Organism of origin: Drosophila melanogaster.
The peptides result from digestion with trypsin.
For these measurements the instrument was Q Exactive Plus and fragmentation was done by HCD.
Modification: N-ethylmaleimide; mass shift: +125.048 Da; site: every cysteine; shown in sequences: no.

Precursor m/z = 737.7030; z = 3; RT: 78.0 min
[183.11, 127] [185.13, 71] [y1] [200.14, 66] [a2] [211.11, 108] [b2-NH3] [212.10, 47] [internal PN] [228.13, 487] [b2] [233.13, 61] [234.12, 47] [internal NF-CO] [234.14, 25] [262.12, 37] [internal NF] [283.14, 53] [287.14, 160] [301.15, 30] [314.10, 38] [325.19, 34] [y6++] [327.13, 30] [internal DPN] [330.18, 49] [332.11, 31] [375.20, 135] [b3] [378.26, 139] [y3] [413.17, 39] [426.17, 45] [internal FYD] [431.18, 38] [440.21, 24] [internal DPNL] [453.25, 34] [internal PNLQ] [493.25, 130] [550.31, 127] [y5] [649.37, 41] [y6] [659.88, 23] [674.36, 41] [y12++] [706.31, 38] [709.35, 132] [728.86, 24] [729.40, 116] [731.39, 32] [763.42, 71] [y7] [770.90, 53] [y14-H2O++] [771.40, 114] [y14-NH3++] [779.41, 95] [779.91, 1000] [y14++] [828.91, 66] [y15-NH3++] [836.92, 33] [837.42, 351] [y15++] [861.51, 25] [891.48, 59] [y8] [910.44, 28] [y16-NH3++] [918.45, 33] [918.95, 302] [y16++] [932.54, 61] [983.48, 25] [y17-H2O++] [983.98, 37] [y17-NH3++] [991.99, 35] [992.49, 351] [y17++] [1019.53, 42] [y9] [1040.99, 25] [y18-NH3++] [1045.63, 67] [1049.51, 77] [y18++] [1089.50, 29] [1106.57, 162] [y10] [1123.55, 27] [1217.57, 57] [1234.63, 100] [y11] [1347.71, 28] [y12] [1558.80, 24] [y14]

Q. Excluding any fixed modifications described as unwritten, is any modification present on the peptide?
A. Yes (a heavy SILAC label on K18 and a heavy SILAC label on R19).

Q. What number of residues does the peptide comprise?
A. Number of residues: 19.

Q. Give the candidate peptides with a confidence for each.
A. LNFYDPNLQSQQNVGDGK[+8.0142]R[+10.0083], almost certain

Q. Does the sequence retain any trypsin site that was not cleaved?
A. No missed cleavages.